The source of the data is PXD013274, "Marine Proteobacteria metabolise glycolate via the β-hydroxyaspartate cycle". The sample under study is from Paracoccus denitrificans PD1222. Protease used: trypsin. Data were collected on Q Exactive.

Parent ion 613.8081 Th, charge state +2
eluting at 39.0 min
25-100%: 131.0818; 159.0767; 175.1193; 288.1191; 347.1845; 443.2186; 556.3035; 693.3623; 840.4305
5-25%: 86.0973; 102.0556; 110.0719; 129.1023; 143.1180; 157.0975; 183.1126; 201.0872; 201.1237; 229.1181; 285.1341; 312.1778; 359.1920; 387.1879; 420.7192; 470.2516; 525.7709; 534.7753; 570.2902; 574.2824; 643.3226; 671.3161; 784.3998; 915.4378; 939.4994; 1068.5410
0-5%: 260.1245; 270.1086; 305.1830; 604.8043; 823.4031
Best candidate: SAEVFHLMHR
Match confidence: firm
Close rivals: none
PTMs: none
Elemental formula: C54H83N17O14S
Theoretical neutral mass: 1225.6026 Da
Precursor mass error: -0.8 ppm
Matched intensity: 95%
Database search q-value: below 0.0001
Protein's organism: Paracoccus denitrificans
Precursor neutral mass: 1225.602 Da
Stretches of unproven order: none
Peak labels: y1 (175.1193), y2 (312.1778), y3 (443.2186), y4 (556.3035), y5 (693.3623), y5²⁺ (347.1845), y6 (840.4305), y6²⁺ (420.7192), y7 (939.4994), y7²⁺ (470.2516), y8 (1068.5410), y8²⁺ (534.7753), y9²⁺ (570.2902), b2 (159.0767), b3 (288.1191), b4 (387.1879), b6 (671.3161), b7 (784.3998), b8 (915.4378), y6-NH3 (823.4031), y8-H2O²⁺ (525.7709), b3-H2O (270.1086), a2 (131.0818), a3 (260.1245), a4 (359.1920), a6 (643.3226), precursor-H2O²⁺ (604.8043), AE internal (201.0872), EV-CO internal (201.1237), EV internal (229.1181), FH internal (285.1341), immonium L/I (86.0973), immonium E (102.0556), immonium H (110.0719)